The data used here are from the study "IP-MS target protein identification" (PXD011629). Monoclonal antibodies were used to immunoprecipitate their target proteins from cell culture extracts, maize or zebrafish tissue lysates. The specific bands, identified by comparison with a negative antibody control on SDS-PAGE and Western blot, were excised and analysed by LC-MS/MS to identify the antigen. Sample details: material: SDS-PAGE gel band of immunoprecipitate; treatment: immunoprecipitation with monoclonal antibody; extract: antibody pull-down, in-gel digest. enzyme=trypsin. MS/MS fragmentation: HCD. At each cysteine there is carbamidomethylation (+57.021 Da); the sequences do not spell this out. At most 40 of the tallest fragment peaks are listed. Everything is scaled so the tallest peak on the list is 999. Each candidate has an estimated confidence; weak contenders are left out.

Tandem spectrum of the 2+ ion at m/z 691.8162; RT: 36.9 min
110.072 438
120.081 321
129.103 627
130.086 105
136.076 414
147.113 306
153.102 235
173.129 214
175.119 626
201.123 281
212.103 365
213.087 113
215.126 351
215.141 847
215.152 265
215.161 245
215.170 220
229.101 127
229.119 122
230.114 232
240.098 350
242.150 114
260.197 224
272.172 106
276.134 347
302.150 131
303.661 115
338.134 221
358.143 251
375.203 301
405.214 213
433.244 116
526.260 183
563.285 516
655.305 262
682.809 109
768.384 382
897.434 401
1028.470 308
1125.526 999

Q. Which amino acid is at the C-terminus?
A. R (arginine).

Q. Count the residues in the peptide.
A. 11 residues in total.

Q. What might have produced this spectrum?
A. QEPMELESYTR [0.99]

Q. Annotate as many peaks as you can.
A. [(1125.526, "y9"), (175.119, "y1"), (136.076, "Imm-Y"), (897.434, "y7"), (768.384, "y6"), (240.098, "b2-H2O"), (1028.470, "y8"), (655.305, "y5"), (358.143, "internal EPM"), (230.114, "a2"), (338.134, "b3-NH3"), (526.260, "y4"), (682.809, "parent-H2O^2")]